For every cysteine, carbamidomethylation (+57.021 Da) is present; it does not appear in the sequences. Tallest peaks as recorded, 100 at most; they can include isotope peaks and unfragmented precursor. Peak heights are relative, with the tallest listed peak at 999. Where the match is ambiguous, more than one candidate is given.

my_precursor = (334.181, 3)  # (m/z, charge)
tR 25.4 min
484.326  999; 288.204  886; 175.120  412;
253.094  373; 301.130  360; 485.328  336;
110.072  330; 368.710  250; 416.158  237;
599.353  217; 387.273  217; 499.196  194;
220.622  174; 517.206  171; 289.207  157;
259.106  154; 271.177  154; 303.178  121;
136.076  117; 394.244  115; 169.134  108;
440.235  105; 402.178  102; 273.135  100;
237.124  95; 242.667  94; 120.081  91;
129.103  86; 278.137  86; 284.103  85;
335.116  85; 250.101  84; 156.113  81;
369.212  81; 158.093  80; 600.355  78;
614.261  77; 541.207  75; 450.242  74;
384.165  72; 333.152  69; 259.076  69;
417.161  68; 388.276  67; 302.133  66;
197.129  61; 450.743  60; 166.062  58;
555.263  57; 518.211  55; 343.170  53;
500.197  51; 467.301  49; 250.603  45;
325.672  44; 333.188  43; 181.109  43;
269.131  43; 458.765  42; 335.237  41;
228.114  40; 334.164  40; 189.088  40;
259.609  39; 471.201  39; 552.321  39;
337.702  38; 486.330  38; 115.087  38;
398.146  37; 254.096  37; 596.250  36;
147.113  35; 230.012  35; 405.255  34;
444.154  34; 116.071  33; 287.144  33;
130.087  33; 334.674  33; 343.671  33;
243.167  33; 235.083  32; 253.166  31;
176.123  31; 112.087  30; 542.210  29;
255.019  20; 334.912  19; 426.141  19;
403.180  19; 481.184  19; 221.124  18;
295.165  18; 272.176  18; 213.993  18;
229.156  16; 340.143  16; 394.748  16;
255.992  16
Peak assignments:
110.072,immonium H
112.087,immonium R-NH3
136.076,immonium Y
158.093,y(1)-NH3
169.134,int(PV-CO)
175.120,y(1)
176.123,y(1) iso1
197.129,int(PV)
237.124,a(2)
242.667,y(4)++
243.167,y(4)++ iso1
250.101,b(4)-H2O++
250.603,b(4)-H2O++ iso1
253.094,int(HD)
254.096,int(HD) iso1
259.106,b(4)++
259.609,b(4)++ iso1
271.177,y(2)-NH3
273.135,int(YH-CO)
288.204,y(2)
289.207,y(2) iso1
301.130,int(YH)
302.133,int(YH) iso1
368.710,y(6)++
369.212,y(6)++ iso1
384.165,b(3)-H2O
387.273,y(3)
388.276,y(3) iso1
402.178,b(3)
403.180,b(3) iso1
416.158,int(YHD)
417.161,int(YHD) iso1
450.242,y(7)++
450.743,y(7)++ iso1
467.301,y(4)-NH3
484.326,y(4)
485.328,y(4) iso1
486.330,y(4) iso2
499.196,b(4)-H2O
500.197,b(4)-H2O iso1
517.206,b(4)
518.211,b(4) iso1
596.250,b(5)-H2O
599.353,y(5)
600.355,y(5) iso1
614.261,b(5)
Peptide matches: {"TYHDPVLR": "confident, 99%"}
Mods: none; Chemical formula: C45H69N13O13; Calculated monoisotopic mass: 999.5138 Da; Protein: N-acetylgalactosaminyltransferase 7 (GALNT7, Q86SF2); Species: Homo sapiens; Residues whose order the peaks leave open: none

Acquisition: Species of origin: Homo sapiens. How were the ions fragmented? By HCD.